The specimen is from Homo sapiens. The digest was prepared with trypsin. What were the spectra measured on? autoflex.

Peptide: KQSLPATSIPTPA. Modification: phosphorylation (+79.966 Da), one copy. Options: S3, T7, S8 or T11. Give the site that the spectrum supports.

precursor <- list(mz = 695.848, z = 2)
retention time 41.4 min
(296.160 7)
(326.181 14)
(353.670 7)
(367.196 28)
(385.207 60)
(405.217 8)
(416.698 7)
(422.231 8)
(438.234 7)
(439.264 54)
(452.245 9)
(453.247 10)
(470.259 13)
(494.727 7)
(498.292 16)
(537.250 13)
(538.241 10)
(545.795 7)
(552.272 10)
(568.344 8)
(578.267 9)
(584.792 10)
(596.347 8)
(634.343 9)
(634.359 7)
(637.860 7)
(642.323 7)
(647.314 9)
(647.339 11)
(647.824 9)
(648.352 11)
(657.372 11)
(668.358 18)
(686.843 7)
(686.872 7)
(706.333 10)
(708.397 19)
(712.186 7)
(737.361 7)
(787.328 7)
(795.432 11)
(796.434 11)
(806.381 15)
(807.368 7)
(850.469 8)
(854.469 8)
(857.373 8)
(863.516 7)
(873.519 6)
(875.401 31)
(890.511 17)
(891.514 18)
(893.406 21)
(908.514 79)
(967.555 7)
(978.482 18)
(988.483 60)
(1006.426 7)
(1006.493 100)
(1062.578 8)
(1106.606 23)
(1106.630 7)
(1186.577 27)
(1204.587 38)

The site is S3: KQS(+79.97)LPATSIPTPA. The fragment evidence, b4 at 537.250, y9 at 854.469 and y10 at 967.555, agrees with S3 but not with T7. Localization to S3 is in line with b4 at 537.250, b7 at 806.381 and y9 at 854.469; localization to S8 is not. Compatible with y4 at 385.207, b8 at 893.406 and b9 at 1006.493: S3. Not compatible: T11.

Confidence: very strong
Assignments:
y4: 385.207
y5 +I: 498.292
y9: 854.469
y10 +L: 967.555
b4: 537.250
b7 +PAT: 806.381
b8 +S: 893.406
b9 +I: 1006.493
b10(2+) +P: 552.272
b11 +T: 1204.587
y4-18: 367.196
y7-18: 668.358
b3-98: 326.181
b4-98: 439.264
b7-98: 708.397
b8-98: 795.432
b8-18: 875.401
b9-98: 908.514
b9-18: 988.483
b11-98: 1106.630
b11-18: 1186.577
b12-18(2+): 642.323
precursor-18(2+): 686.843
internal PTP: 296.160
internal PATSI: 470.259
b8-98 M+1: 796.434